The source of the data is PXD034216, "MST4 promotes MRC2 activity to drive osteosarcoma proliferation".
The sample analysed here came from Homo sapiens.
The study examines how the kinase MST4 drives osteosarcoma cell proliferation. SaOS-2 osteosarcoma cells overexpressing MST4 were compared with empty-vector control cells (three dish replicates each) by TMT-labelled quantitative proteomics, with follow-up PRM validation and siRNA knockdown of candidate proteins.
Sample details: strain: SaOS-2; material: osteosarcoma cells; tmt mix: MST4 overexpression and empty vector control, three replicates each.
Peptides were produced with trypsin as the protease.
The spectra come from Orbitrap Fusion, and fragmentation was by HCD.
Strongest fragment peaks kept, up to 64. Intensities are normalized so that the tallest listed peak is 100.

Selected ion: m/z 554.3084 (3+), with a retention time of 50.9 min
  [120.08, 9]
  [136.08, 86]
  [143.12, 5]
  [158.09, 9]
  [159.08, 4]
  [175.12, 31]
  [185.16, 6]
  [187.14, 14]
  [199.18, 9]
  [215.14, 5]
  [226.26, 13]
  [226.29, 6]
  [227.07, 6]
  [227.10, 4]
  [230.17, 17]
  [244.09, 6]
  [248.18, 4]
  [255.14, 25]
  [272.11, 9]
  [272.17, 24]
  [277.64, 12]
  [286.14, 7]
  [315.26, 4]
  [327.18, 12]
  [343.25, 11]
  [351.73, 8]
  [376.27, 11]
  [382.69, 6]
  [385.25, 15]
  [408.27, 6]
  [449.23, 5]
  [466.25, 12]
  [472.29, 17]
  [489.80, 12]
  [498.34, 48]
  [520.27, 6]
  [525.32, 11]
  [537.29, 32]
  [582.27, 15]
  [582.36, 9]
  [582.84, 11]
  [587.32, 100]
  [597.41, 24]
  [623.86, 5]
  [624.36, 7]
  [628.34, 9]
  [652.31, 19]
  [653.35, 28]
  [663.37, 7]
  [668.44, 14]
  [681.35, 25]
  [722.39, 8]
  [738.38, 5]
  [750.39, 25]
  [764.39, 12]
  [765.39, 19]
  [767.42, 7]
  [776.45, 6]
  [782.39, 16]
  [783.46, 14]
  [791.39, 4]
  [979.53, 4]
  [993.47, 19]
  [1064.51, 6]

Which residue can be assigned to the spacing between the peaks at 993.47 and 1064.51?
Here the gap is 71.04, a match for alanine (A) with its residue mass of 71.04.

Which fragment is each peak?
b3+ = 587.32 | imm. Y = 136.08 | y4+ = 498.34 | y1+ = 175.12 | b4+ = 750.39 | y2-NH3+ = 255.14 | y5+ = 597.41 | y2+ = 272.17 | b6+ = 993.47 | cleaved tag = 230.17 | b2+ = 472.29 | y3+ = 385.25 | y6+ = 668.44 | b1+ = 343.25 | y1-NH3+ = 158.09 | a4+ = 722.39 | DAV internal = 286.14 | b7+ = 1064.51 | QD internal = 244.09 | a1+ = 315.26

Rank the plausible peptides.
[TMT6plex]-LEDYQDAVIIPR
P(correct): 0.99

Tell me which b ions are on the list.
b1, b2, b3, b4, b6 and b7.